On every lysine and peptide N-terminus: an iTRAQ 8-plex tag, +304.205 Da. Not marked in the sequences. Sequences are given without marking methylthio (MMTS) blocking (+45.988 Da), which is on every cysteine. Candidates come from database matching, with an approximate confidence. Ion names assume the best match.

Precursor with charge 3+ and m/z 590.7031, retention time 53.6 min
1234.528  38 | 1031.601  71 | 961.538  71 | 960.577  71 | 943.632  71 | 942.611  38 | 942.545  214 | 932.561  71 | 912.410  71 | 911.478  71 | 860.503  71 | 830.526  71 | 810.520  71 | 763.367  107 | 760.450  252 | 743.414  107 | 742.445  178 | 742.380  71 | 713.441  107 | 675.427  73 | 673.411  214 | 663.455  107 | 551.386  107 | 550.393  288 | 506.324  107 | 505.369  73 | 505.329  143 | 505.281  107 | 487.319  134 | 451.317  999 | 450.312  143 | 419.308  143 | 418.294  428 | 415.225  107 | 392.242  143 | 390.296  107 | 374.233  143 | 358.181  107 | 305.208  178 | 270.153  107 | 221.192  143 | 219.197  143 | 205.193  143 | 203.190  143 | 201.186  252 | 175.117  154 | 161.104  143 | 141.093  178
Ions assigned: 451.317 (y1) | 550.393 (y2) | 392.242 (b1) | 505.329 (b2) | 673.411 (b4) | 760.450 (b5) | 960.577 (b7) | 487.319 (b2-H2O) | 742.445 (b5-H2O) | 942.545 (b7-H2O)
Candidate: SLPASLSFLVK (99%)
Chemical formula: C69[13C]14H140N18[15N]2O21
Mass error: -2.1 ppm
Share of listed intensity explained: 37%
Bonds covered: 7 of 10
Source protein: Protein scribble homolog (SCRIB, Q14160)
Organism: Homo sapiens
Residues the ladder does not order: P3-A4, L6-S7, F8-L9

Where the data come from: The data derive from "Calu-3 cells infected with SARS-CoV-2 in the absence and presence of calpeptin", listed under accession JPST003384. The sample was obtained from Homo sapiens. The proteins were cleaved with trypsin. For these measurements the instrument was TripleTOF 5600.